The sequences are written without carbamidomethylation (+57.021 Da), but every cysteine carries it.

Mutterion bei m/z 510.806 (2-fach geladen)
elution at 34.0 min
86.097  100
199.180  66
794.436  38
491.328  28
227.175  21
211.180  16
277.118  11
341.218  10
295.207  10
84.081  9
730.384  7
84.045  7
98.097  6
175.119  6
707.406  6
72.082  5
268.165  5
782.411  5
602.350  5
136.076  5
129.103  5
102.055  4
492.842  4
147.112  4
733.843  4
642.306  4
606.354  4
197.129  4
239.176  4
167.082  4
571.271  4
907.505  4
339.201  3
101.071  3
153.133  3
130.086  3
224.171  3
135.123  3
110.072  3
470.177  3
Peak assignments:
y1+ +K(+6.02) 153.133
y2+ +A 224.171
y3+ +A 295.207
y5+ +PV 491.328
y6+ +D 606.354
y7+ +T 707.406
y8+ +S 794.436
b2+ +LL 227.175
y1-H2O+ 135.123
a2+ 199.180
internal PV 197.129
internal PVA 268.165
internal PVAA 339.201
Imm-V 72.082
Imm-L/I 86.097
Best hit: LLSTDPVAAK(+6.02)
Match probability: 0.99
Chemical formula: C39[13C]6H79N11O15 | Intensity explained: 68% | Bonds covered: 7 of 9 | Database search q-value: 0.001 | Protein match: AP-1 complex subunit beta-1 (Ap1b1, O35643) | Location: 529-538 | Organism: Mus musculus | Precursor neutral mass: 1019.597 Da | Residues whose order the peaks leave open: P6-V7

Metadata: Taxonomy: Mus musculus. Conditions of this sample: medium: heavy lysine (13C6-lysine) diet. Cleaved with trypsin. Instrument: Q Exactive (fragmentation by HCD).